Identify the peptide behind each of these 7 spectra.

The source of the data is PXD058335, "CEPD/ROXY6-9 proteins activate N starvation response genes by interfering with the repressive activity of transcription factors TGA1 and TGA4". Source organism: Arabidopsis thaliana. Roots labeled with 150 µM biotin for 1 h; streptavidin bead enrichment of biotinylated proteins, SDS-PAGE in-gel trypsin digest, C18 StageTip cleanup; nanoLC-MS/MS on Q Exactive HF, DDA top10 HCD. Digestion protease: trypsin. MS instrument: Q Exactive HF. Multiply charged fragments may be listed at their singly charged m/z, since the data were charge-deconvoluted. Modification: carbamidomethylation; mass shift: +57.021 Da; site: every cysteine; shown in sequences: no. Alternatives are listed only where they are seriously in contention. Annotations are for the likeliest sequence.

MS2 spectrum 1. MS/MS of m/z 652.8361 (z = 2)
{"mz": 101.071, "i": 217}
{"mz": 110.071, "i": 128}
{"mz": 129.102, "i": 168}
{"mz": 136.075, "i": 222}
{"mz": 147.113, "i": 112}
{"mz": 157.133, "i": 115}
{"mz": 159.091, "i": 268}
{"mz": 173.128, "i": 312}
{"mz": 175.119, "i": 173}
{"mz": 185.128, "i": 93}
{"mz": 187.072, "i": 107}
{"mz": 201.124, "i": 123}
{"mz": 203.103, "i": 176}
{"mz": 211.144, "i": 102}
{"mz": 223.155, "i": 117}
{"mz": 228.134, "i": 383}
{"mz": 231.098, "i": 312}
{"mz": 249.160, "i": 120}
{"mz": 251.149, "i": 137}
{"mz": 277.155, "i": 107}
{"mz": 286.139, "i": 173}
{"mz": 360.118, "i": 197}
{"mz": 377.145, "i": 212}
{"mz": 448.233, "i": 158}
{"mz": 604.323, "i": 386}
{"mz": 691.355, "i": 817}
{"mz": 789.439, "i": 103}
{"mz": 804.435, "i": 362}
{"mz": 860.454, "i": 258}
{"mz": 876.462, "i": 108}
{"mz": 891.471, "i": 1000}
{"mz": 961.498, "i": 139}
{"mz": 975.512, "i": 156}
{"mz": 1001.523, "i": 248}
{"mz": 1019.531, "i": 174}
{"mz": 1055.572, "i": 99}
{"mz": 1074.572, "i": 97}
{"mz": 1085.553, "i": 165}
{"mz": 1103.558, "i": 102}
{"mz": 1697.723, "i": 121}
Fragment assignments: 101.07 (Imm-Q); 173.13 (SL-CO internal); 175.12 (y_1+); 187.07 (b_2+); 201.12 (SL internal); 228.13 (VQ internal); 286.14 (b_3+); 448.23 (y_3+); 604.32 (y_5+); 691.36 (y_6+); 804.44 (y_7+); 891.47 (y_8+); 1001.52 (y_9-H2O+); 1019.53 (y_9+)
Best candidate: ADVQSLSGVLCR, 0.99
Theoretical neutral mass: 1303.6554 Da; Precursor error: +1.7 ppm; Precursor neutral mass: 1303.658 Da; Stretches of unproven order: A1-D2, G8-V9, L10-C11

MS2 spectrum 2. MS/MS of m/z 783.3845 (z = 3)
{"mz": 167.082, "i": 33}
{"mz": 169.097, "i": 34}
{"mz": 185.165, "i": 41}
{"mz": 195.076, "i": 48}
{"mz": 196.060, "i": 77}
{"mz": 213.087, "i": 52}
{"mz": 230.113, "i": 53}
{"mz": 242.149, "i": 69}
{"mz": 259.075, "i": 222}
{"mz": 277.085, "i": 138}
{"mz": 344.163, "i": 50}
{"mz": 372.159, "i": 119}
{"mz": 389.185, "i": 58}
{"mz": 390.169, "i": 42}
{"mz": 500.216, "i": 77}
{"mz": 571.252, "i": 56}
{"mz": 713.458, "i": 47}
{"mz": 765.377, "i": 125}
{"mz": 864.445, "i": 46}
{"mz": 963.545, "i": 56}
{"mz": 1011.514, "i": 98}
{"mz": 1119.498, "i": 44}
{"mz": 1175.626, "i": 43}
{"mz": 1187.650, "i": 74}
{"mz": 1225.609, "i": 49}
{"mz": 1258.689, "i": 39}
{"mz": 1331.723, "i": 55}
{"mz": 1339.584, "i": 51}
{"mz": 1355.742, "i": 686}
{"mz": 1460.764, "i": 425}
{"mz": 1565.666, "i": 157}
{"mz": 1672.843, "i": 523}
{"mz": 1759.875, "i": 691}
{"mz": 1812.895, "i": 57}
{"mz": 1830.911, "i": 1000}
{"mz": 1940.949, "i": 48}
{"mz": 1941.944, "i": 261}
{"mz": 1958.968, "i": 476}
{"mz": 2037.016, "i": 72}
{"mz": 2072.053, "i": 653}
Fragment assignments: 213.09 (b_2-CH4SO+); 230.11 (TQ internal); 242.15 (LQ internal); 259.08 (b_2-H2O+); 277.09 (b_2+); 372.16 (b_3-H2O+); 389.19 (M(ox)LQ internal); 390.17 (b_3+); 500.22 (b_4-H2O+); 571.25 (b_5-H2O+); 963.55 (y_7+); 1175.63 (y_9+); 1331.72 (y_10+); 1460.76 (y_11+); 1672.84 (y_13+); 1759.88 (y_14+); 1812.90 (y_15-H2O+); 1830.91 (y_15+); 1940.95 (y_16-H2O+); 1941.94 (y_16-NH3+); 1958.97 (y_16+); 2072.05 (y_17+)
Best candidate: EM(ox)LQASPDERPDITQIWFR, 0.99
Theoretical neutral mass: 2347.1267 Da; Precursor error: +2.1 ppm; Precursor neutral mass: 2347.132 Da; Stretches of unproven order: E1-M2, P7-D8, P11-D12, I13-R19

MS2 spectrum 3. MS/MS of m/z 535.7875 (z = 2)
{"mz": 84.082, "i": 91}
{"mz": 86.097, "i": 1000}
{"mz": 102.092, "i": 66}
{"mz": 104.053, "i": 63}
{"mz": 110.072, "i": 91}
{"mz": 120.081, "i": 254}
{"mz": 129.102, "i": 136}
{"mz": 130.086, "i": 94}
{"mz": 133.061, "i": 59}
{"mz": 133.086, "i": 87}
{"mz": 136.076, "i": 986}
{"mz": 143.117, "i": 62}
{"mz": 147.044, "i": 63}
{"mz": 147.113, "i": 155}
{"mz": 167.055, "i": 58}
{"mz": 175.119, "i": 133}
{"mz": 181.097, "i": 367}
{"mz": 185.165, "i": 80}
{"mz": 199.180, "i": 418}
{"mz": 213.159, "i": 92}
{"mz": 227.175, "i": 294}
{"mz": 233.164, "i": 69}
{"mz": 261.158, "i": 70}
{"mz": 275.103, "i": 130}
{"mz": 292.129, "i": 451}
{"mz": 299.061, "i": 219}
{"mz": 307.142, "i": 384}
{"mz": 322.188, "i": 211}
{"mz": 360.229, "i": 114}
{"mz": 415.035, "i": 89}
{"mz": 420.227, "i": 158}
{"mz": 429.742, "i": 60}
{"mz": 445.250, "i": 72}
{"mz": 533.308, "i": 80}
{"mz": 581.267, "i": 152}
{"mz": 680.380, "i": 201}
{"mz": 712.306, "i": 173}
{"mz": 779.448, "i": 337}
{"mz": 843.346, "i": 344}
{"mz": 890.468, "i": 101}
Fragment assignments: 84.08 (Imm-K-NH3); 86.10 (Imm-L/I); 120.08 (Imm-F); 129.10 (y_1-H2O+); 130.09 (y_1-NH3+); 136.08 (Imm-Y); 147.11 (y_1+); 199.18 (LI-CO internal); 227.18 (LI internal); 233.16 (FL-CO internal); 261.16 (FL internal); 275.10 (b_2-NH3+); 292.13 (b_2+); 307.14 (y_2+); 360.23 (VFL internal); 420.23 (y_3+); 533.31 (y_4+); 680.38 (y_5+); 779.45 (y_6+)
Best candidate: YQVFLICK, 0.99
Theoretical neutral mass: 1069.5630 Da; Precursor error: -2.4 ppm; Precursor neutral mass: 1069.560 Da; Stretches of unproven order: Y1-Q2

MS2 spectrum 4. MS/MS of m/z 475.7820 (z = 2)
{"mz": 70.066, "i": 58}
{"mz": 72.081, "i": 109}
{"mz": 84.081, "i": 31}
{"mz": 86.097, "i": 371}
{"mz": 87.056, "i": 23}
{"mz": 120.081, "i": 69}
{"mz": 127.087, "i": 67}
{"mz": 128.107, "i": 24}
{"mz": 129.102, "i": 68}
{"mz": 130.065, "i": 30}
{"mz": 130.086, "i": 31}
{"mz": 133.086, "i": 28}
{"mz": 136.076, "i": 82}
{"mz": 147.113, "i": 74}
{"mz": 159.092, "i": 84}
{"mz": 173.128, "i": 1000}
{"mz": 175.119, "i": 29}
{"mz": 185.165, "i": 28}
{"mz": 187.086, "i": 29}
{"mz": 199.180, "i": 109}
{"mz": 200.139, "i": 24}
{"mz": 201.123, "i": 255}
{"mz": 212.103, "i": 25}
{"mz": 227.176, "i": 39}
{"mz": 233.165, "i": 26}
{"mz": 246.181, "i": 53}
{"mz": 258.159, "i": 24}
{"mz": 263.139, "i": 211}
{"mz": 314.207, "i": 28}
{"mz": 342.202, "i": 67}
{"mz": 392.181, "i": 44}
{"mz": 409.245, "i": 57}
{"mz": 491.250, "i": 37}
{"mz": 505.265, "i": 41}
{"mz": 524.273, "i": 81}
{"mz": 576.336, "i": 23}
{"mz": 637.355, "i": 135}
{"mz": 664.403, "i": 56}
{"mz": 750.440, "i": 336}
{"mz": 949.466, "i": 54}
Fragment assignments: 72.08 (Imm-V); 84.08 (Imm-K-NH3); 86.10 (Imm-L/I); 129.10 (y_1-H2O+); 130.09 (y_1-NH3+); 136.08 (Imm-Y); 147.11 (y_1+); 173.13 (a_2+); 199.18 (IL-CO internal); 201.12 (b_2+); 227.18 (IL internal); 246.18 (y_2+); 263.14 (YV internal); 314.21 (b_3+); 342.20 (LLD internal); 392.18 (LDY internal); 409.25 (y_3+); 491.25 (LDYV internal); 505.27 (LLDY internal); 524.27 (y_4+); 637.36 (y_5+); 750.44 (y_6+)
Best candidate: SILLDYVK, 0.99
Theoretical neutral mass: 949.5484 Da; Precursor error: +1.1 ppm; Precursor neutral mass: 949.549 Da; Stretches of unproven order: S1-I2

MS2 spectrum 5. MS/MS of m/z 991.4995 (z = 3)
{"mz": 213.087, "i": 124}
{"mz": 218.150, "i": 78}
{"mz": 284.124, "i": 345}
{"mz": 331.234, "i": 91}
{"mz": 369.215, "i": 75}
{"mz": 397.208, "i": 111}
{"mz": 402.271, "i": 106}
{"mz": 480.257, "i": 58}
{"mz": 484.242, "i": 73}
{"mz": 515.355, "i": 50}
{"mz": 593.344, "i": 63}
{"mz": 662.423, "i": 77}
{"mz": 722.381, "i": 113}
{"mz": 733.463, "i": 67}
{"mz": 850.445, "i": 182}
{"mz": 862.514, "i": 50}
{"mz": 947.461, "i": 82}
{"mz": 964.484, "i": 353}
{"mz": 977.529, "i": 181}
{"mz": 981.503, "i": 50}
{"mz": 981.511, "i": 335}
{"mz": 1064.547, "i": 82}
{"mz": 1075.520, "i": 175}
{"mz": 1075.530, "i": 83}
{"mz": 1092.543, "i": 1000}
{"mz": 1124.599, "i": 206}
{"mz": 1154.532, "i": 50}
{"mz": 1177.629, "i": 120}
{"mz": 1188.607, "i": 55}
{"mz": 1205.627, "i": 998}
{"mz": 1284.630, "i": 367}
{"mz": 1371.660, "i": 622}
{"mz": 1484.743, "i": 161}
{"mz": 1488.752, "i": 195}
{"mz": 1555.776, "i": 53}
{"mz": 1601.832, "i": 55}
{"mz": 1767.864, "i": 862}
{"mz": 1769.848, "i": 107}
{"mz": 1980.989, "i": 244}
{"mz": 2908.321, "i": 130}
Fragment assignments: 213.09 (PD internal); 218.15 (y_2+); 284.12 (PDA internal); 331.23 (y_3+); 397.21 (LPDA internal); 402.27 (y_4+); 480.26 (b_5+); 484.24 (PDALS internal); 515.36 (y_5+); 593.34 (b_6+); 662.42 (y_6+); 722.38 (b_7+); 733.46 (y_7+); 850.45 (b_8+); 947.46 (b_9-NH3+); 964.48 (b_9+); 977.53 (y_9+); 1064.55 (a_10+); 1075.52 (b_10-NH3+); 1092.54 (b_10+); 1124.60 (y_10+); 1177.63 (a_11+); 1188.61 (b_11-NH3+); 1205.63 (b_11+); 1284.63 (y_11+); 1371.66 (y_12+); 1484.74 (y_13+); 1488.75 (b_14+); 1555.78 (y_14+); 1601.83 (b_15+); 1767.86 (y_16+)
Best candidate: TGLAHLEQNQLPDALSCFDEAFLALAK, 0.99
Theoretical neutral mass: 2971.4750 Da; Precursor error: +0.6 ppm; Precursor neutral mass: 2971.477 Da; Stretches of unproven order: T1-H5, P12-D13, D19-E20, A26-K27

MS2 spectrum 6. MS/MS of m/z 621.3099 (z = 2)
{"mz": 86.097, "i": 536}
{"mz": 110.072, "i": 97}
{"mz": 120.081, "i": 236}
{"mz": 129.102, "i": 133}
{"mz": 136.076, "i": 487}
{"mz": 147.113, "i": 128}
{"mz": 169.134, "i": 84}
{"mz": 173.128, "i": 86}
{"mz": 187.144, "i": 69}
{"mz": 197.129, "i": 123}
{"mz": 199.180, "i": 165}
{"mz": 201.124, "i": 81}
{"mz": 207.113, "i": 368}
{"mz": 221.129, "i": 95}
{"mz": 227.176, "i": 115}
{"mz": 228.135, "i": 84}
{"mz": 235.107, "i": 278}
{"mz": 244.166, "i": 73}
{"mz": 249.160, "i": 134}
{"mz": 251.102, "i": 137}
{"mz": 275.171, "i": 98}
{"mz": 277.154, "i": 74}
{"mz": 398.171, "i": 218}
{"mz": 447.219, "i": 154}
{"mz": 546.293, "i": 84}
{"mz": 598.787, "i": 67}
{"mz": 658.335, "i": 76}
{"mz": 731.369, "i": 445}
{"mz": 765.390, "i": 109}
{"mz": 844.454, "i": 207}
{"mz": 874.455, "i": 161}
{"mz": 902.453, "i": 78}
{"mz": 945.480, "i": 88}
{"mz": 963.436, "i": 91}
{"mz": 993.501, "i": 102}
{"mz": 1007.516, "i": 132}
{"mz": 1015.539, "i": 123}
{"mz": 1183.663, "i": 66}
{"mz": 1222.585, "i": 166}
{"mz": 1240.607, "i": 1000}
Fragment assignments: 86.10 (Imm-L/I); 120.08 (Imm-F); 129.10 (y_1-H2O+); 147.11 (y_1+); 221.13 (a_2+); 277.15 (y_2-NH3+); 765.39 (y_7+); 993.50 (y_9+)
Best candidate: FTDLSGNNVFK, 0.90
Theoretical neutral mass: 1240.6088 Da; Precursor error: -2.9 ppm; Precursor neutral mass: 1240.605 Da; Stretches of unproven order: F1-T2, D3-L4, S5-F10

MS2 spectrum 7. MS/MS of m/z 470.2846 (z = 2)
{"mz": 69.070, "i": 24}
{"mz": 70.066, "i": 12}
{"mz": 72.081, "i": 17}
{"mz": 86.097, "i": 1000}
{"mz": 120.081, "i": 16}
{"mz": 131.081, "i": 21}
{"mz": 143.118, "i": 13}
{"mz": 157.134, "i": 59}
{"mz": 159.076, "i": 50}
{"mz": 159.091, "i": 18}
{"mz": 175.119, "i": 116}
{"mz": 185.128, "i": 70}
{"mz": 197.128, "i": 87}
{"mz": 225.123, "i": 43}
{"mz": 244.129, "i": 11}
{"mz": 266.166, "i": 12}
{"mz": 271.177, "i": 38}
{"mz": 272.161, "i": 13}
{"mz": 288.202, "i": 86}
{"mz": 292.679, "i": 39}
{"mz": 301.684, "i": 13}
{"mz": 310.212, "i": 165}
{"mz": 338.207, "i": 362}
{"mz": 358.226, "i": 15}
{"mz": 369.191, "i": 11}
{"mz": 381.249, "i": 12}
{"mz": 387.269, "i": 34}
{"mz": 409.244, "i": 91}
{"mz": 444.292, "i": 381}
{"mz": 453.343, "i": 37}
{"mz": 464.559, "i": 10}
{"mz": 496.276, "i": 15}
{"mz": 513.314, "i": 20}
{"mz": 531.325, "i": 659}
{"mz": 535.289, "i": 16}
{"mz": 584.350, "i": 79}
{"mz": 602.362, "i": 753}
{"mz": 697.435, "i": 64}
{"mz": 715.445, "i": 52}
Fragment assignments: 72.08 (Imm-V); 86.10 (Imm-L/I); 131.08 (AS-CO internal); 157.13 (IA-CO internal); 159.08 (AS internal); 175.12 (y_1+); 185.13 (IA internal); 197.13 (a_2+); 225.12 (b_2+); 244.13 (SGV internal); 266.17 (y_5++); 271.18 (y_2-NH3+); 272.16 (IAS internal); 288.20 (y_2+); 292.68 (y_6-H2O++); 301.68 (y_6++); 310.21 (a_3+); 338.21 (b_3+); 358.23 (y_7++); 381.25 (a_4+); 387.27 (y_3+); 409.24 (b_4+); 444.29 (y_4+); 496.28 (b_5+); 513.31 (y_5-H2O+); 531.33 (y_5+); 535.29 (b_6-H2O+); 584.35 (y_6-H2O+); 602.36 (y_6+); 697.44 (y_7-H2O+); 715.45 (y_7+)
Best candidate: (pyro)-QLIASGVLR, 0.99
Theoretical neutral mass: 938.5549 Da; Precursor error: -0.3 ppm; Precursor neutral mass: 938.555 Da; Stretches of unproven order: Q1-L2